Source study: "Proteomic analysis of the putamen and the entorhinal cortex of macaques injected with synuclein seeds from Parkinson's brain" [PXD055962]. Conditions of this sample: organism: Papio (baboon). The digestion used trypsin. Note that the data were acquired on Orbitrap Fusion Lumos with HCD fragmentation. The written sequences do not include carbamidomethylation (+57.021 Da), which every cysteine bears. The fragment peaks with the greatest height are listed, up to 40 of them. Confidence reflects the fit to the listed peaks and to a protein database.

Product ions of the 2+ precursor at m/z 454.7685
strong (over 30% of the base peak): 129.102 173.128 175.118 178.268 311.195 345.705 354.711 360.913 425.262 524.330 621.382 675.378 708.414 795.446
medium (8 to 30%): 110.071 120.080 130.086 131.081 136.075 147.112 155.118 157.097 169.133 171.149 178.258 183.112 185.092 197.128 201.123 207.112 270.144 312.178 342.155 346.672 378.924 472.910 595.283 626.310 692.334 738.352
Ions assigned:
175.118: y1 +R
312.178: y2 +H
425.262: y3 +L
524.330: y4 +V
621.382: y5 +P
311.195: y5 2+
708.414: y6 +S
354.711: y6 2+
795.446: y7 +S
201.123: b2 +LS
345.705: y6-H2O 2+
183.112: b2-H2O
270.144: b3-H2O
173.128: a2
157.097: internal SP-CO
169.133: internal PV-CO
185.092: internal SP
197.128: internal PV
110.071: H immonium
Best candidate: LSSPVLHR (0.99)
Theoretical neutral mass: 907.5240 Da
Protein match: Drebrin (DBN1, A0A096N9V5)
Precursor neutral mass: 907.522 Da
Stretches of unproven order: none